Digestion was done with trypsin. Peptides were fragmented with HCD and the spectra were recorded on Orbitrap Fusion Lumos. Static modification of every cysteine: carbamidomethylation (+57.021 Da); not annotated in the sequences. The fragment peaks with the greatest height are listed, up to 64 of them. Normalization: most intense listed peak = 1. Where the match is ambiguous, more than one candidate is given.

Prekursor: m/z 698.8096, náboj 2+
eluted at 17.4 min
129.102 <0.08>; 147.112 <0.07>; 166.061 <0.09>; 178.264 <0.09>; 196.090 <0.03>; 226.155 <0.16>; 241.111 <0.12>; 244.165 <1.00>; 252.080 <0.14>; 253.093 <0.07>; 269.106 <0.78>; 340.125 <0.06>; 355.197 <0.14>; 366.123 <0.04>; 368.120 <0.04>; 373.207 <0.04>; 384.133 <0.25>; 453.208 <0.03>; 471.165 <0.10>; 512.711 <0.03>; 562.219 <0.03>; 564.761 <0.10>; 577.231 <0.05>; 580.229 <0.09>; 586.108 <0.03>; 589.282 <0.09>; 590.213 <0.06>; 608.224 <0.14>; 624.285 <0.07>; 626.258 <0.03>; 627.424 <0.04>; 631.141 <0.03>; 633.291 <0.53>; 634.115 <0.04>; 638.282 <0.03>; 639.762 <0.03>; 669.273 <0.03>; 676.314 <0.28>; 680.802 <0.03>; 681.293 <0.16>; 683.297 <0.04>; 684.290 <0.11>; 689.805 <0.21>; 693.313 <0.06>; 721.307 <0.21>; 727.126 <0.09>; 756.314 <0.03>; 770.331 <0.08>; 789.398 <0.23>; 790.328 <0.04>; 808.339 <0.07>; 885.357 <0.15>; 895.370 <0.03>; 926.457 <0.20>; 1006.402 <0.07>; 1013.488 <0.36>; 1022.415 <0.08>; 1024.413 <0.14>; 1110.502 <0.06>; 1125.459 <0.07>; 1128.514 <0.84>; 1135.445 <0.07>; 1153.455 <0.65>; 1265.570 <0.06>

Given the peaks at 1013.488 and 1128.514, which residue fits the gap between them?
Observed 115.026, residue mass 115.027, matched to aspartate (D).

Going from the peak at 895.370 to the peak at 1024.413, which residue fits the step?
Peak-to-peak difference 129.043; matches glutamate (E), residue mass 129.043.

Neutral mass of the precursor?
The m/z less the proton mass (1.00728), all multiplied by 2, is 1395.605 Da.

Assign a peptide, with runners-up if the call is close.
1. MHDSHLSSEEPK (confidence 0.99)

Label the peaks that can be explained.
mz,ion
147.11,y1
244.17,y2
373.21,y3
589.28,y5
676.31,y6
789.40,y7
926.46,y8
1013.49,y9
1128.51,y10
564.76,y10^2
1265.57,y11
633.29,y11^2
269.11,b2
384.13,b3
471.17,b4
608.22,b5
721.31,b6
808.34,b7
895.37,b8
1024.41,b9
512.71,b9^2
1153.46,b10
577.23,b10^2
129.10,y1-18
226.16,y2-18
355.20,y3-18
1110.50,y10-18
624.29,y11-18^2
366.12,b3-18
590.21,b5-18
790.33,b7-18
1006.40,b9-18
1135.45,b10-18
241.11,a2
580.23,a5
693.31,a6
1125.46,a10
689.81,p-18^2
253.09,int(HD)
340.13,int(HDS)
453.21,int(DSHL)

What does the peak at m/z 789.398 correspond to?
m/z: 789.398 | Ion: y7 | Description: the last 7 residues (LSSEEPK), charge 1+

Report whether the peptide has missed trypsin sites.
The peptide contains none.

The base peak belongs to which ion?
Peak m/z 244.165 -> y2: the last 2 residues (PK), charge 1+.

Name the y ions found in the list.
y1, y2, y3, y5, y6, y7, y8, y9, y10 and y11.